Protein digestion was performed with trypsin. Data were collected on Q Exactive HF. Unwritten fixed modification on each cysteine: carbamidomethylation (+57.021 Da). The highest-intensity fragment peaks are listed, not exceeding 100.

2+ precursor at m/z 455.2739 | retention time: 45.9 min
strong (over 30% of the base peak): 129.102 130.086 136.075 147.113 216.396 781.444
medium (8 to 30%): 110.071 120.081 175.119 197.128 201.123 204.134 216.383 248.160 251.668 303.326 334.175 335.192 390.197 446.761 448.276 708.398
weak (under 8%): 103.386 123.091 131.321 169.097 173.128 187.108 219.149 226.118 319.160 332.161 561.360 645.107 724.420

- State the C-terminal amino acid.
  K, lysine.

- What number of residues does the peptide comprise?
  8 residues long.

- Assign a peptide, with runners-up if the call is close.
  KGYLLSTK (0.99)

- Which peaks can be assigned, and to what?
  y1 +K (147.11), y2 +T (248.16), y3 +S (335.19), y4 +L (448.28), y5 +L (561.36), y6 +Y (724.42), y7 +G (781.44), y1-H2O (129.10), y1-NH3 (130.09), b2-NH3 (169.10), b3-NH3 (332.16), prec-NH3(2+) (446.76), internal LS-CO (173.13), internal LS (201.12), internal GYL (334.18), Imm-Y (136.08)

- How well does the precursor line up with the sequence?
  We calculate m/z 455.2738, so the error is +0.1 ppm.

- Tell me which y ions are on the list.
  y1, y2, y3, y4, y5, y6 and y7.

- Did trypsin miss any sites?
  Number missed: 1, directly after K1.

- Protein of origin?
  Selenocysteine-specific elongation factor (selB, B9L5T0, Nautilia profundicola), residues 253 to 260.